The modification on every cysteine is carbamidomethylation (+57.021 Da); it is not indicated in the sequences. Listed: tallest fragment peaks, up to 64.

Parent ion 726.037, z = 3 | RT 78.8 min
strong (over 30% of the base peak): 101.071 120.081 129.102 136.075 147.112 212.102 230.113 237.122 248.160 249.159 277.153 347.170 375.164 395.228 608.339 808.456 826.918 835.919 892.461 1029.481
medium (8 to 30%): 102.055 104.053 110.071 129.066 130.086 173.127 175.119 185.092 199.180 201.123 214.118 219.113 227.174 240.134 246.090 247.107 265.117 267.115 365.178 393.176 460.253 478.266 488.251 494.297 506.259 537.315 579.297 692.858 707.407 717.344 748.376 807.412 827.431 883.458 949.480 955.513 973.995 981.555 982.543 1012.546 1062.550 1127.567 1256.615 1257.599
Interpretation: GATYLGTQKEDGFTVNVFTK (99%)
Calculated monoisotopic mass: 2175.0848 Da
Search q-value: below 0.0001
Order taken from the database: G1-A2, T7-Q8
Peak labels:
mz,ion
147.112,y1
248.160,y2
395.228,y3
494.297,y4
608.339,y5
707.407,y6
808.456,y7
478.266,y8++
1012.546,y9
1127.567,y10
1256.615,y11
692.858,y12++
807.412,y14++
835.919,y15++
892.461,y16++
973.995,y17++
129.066,b2
230.113,b3
393.176,b4
506.259,b5
129.102,y1-H2O
130.086,y1-NH3
748.376,y13-NH3++
826.918,y15-H2O++
883.458,y16-H2O++
212.102,b3-H2O
375.164,b4-H2O
488.251,b5-H2O
101.071,a2
365.178,a4
173.127,internal TV-CO
201.123,internal TV
214.118,internal VN
237.122,internal TY-CO
247.107,internal TY-H2O
249.159,internal YL-CO
265.117,internal TY
277.153,internal YL
460.253,internal VNVF
102.055,imm(E)
120.081,imm(F)
136.075,imm(Y)

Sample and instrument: Material from Marchantia polymorpha was analysed. Experimental condition: run type: fraction series; material: thallus with rhizoids; pooled conditions: Tak-1, Tak-2, Mpfer-1, Mpmri-1; extract: strong cation exchange fractionation; fraction: SCX fraction 8. Proteolysis was carried out with trypsin. Instrument: Q Exactive Plus; fragmentation: HCD.